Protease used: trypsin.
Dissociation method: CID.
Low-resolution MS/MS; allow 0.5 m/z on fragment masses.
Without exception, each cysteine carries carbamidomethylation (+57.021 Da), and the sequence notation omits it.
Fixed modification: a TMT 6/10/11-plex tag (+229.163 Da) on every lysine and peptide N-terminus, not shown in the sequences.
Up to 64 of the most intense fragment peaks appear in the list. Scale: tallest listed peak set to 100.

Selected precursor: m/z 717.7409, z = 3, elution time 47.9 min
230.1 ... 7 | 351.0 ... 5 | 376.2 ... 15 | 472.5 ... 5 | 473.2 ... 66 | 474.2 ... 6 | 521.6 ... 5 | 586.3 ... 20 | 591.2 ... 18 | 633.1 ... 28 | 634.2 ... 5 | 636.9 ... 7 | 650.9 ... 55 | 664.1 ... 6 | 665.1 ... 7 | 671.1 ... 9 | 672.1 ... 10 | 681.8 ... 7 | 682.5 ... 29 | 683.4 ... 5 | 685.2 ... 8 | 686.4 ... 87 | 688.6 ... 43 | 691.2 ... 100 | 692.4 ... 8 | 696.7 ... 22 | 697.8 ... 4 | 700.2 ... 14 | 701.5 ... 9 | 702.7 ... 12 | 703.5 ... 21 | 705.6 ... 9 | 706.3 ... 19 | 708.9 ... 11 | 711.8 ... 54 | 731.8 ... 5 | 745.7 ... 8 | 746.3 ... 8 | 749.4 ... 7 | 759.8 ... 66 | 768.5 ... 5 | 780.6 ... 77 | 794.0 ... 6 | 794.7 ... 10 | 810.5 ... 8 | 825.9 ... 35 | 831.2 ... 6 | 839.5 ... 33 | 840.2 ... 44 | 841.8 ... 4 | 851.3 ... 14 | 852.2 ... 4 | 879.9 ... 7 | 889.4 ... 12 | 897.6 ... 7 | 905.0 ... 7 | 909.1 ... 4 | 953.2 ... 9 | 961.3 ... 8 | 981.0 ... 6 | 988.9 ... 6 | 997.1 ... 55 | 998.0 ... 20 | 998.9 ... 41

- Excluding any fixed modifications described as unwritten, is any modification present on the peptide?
  Negative.

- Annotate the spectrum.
  m/z 376.2: y1 +K
m/z 473.2: y2 +P
m/z 633.1: y3 +C
m/z 851.3: y5 +AF
m/z 905.0: y12^2
m/z 700.2: b2 +LK
m/z 521.6: b6^2
m/z 586.3: b7^2 +E
m/z 650.9: b8^2 +E
m/z 686.4: b9^2 +A
m/z 759.8: b10^2 +F
m/z 840.2: b11^2 +C
m/z 682.5: b2-H2O
m/z 711.8: p-H2O^3
m/z 474.2: y2 M+1
m/z 852.2: y5 M+1

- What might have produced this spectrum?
  LKPSGTEEAFCPK
Confidence: very high

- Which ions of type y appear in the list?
  y1, y2, y3, y5 and y12.